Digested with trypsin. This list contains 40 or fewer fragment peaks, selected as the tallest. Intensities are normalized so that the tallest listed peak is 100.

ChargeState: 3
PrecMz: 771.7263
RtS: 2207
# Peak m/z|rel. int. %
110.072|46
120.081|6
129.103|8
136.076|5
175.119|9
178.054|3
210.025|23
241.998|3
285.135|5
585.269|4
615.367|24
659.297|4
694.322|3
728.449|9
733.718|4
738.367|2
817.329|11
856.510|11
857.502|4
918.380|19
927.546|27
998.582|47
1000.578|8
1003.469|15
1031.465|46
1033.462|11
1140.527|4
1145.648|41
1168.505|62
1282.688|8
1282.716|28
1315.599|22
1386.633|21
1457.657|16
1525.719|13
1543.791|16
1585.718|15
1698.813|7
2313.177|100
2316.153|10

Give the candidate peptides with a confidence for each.
1) DRAPMMDTIHFAAQLPMLVR (secure)

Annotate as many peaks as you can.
[(110.072, "imm(H)"), (120.081, "imm(F)"), (175.119, "y1"), (285.135, "HF internal"), (615.367, "y5"), (728.449, "y6"), (817.329, "b7"), (856.510, "y7"), (918.380, "b8"), (927.546, "y8"), (998.582, "y9"), (1003.469, "a9"), (1031.465, "b9"), (1145.648, "y10"), (1282.716, "y11"), (1315.599, "b11"), (1386.633, "b12"), (1457.657, "b13"), (1585.718, "b14"), (1698.813, "b15"), (2313.177, "p")]

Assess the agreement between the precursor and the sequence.
That is an error of -0.9 ppm, since the calculated m/z is 771.7270.

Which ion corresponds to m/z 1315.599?
m/z 1315.599 is labelled b11, which refers to the first 11 residues (DRAPMMDTIHF), charge 1+.

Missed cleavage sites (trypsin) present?
n = 1; after R2.

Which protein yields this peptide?
DUF2267 domain-containing protein (ACA1_289850, L8HJ38), residues 59 to 78.